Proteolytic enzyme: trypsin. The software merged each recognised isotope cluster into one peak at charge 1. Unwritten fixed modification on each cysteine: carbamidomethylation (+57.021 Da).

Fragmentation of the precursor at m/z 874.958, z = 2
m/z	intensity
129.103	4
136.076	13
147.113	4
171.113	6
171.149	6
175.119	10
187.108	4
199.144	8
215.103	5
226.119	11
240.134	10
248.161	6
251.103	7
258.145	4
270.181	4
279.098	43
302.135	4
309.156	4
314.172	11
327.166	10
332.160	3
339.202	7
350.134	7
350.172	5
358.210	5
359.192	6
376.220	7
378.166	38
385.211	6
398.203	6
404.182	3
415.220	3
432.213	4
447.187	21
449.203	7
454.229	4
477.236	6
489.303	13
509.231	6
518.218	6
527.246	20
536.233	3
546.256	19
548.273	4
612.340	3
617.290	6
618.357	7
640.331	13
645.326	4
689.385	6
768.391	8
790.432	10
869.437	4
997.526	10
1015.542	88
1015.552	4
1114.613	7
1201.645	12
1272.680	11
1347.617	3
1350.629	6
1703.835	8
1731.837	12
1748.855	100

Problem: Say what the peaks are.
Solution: {"y1 +K": 147.11, "y2 +T": 248.16, "y3 +Q": 376.22, "y4 +I": 489.30, "y6 +AE": 689.39, "y7 +T": 790.43, "y9 +PQ": 1015.54, "y10 +V": 1114.61, "y11 +S": 1201.65, "y12 +A": 1272.68, "b2 +YD": 279.10, "b3 +V": 378.17, "b4 +V": 477.24, "b5 +A": 548.27, "y1-H2O": 129.10, "y3-H2O": 358.21, "y3-NH3": 359.19, "y9-H2O": 997.53, "b6-H2O": 617.29, "a2": 251.10, "a3": 350.17, "int(VA)": 171.11, "int(VV-CO)": 171.15, "int(SV)": 187.11, "int(VV)": 199.14, "int(DV)": 215.10, "int(PQ)": 226.12, "int(VAS-H2O)": 240.13, "int(VAS)": 258.15, "int(VVA)": 270.18, "int(TAE)": 302.14, "int(PQT-H2O)": 309.16, "int(DVV)": 314.17, "int(PQT)": 327.17, "int(DVVA)": 385.21, "int(PQTA)": 398.20, "int(TAEI)": 415.22, "int(PQTAE)": 527.25, "int(PQTAEI)": 640.33, "imm. Y": 136.08}

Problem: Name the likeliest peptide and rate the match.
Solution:
- YDVVASVPQTAEIQTK	almost certain, 99%